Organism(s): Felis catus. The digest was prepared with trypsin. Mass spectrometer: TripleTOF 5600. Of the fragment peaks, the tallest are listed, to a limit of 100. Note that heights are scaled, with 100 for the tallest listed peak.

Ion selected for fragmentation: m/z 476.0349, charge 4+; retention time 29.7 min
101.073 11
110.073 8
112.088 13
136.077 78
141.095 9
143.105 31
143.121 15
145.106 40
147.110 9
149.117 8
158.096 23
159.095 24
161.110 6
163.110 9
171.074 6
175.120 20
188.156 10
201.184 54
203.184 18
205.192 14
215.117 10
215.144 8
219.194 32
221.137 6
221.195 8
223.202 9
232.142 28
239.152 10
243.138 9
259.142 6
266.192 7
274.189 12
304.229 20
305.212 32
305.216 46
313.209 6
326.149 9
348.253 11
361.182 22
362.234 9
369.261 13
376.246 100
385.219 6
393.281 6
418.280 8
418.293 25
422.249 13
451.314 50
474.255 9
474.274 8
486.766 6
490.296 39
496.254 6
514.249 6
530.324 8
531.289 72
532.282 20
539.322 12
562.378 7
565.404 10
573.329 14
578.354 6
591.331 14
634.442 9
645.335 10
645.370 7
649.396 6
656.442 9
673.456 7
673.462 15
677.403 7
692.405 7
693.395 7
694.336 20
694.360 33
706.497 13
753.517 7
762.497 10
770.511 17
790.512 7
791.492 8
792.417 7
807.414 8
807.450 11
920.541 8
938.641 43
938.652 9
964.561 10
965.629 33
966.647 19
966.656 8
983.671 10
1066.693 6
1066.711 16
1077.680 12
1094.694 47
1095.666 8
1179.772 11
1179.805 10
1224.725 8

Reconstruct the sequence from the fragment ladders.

For precursor m/z 476.0349 and charge 4+: neutral mass 1900.110 Da.

The y-ion series, read from the C-terminus, with a start of 19.018 (water plus a proton):
y1 175.120: +156.102 = R
y2 232.142: +57.022 = G
y3 361.182: +129.040 = E
y4 474.274: +113.092 = L/I
y5 531.289: +57.015 = G
y6 694.360: +163.071 = Y
y7 807.450: +113.090 = L/I
End of the y ladder to MH+: 1093.67 = an unassigned stretch

b series, read from the N-terminus, starting from a proton (1.007):
b1 418.293: +417.286 = L/I with the terminal +304.21
b3 673.462: +255.169 = a gap that could be R + V
b4 770.511: +97.049 = P
b6 966.647: +196.136 = a gap that could be P + V
b7 1094.694: +128.047 = Q

From these steps alone: (+304.21)-L<255.169>P<196.136>QLYGLEGR. I and L are not distinguished.

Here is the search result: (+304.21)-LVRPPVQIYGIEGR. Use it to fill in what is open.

- VR: calculated 255.170, observed 255.169
- PV: calculated 196.121, observed 196.136
Its calculated mass is 1900.120 Da, and the precursor gives 1900.110.

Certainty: 0.99
Fragment assignments:
* 101.073 = immonium Q
* 112.088 = immonium R-NH3
* 136.077 = immonium Y
* 175.120 = y1
* 215.117 = y2-NH3
* 232.142 = y2
* 305.212 = whole tag
* 361.182 = y3
* 418.293 = b1
* 474.274 = y4
* 531.289 = y5
* 656.442 = b3-NH3
* 673.462 = b3
* 677.403 = b9-NH3 2+
* 694.360 = y6
* 770.511 = b4
* 807.450 = y7
* 938.652 = a6
* 966.647 = b6
* 1066.711 = a7
* 1077.680 = b7-NH3
* 1094.694 = b7